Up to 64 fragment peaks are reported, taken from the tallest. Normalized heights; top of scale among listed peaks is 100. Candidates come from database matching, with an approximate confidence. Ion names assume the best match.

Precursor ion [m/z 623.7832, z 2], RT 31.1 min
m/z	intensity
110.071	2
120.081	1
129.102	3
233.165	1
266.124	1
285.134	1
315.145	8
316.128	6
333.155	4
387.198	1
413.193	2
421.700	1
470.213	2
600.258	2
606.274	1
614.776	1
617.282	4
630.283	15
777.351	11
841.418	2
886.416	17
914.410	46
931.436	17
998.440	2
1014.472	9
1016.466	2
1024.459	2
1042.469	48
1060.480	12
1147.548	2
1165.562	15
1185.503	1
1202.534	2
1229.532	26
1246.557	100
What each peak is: 333.16 -> y2; 470.21 -> y3; 617.28 -> y4; 1016.47 -> y7; 387.20 -> b3; 630.28 -> b5; 777.35 -> b6; 914.41 -> b7; 1042.47 -> b8; 315.15 -> y2-H2O; 316.13 -> y2-NH3; 600.26 -> y4-NH3; 1024.46 -> b8-H2O; 886.42 -> a7; 1014.47 -> a8; 614.78 -> parent-H2O 2+; 1246.56 -> parent; 266.12 -> int. HQ; 285.13 -> int. FH; 413.19 -> int. FHQ; 110.07 -> imm H; 120.08 -> imm F
Shortlist:
#1 TERQDFHQW (prob. 99%)
Molecular formula: C55H75N17O17; Monoisotopic mass: 1245.5527 Da; Mass error: -0.7 ppm; Intensity explained: 77%; Bonds covered: 6 of 8; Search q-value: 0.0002; Species: Homo sapiens; Residues whose order the peaks leave open: T1-E2, Q4-D5

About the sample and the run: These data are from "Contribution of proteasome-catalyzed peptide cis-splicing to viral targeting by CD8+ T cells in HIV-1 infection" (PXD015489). Sample origin: Homo sapiens. Sample details: strain: C8166; material: T cell line cells; treatment: uninfected; extract: HLA class I-bound peptides (W6/32 immunoprecipitation). Digestion enzyme: none used. Note that the instrument was Orbitrap Fusion Lumos.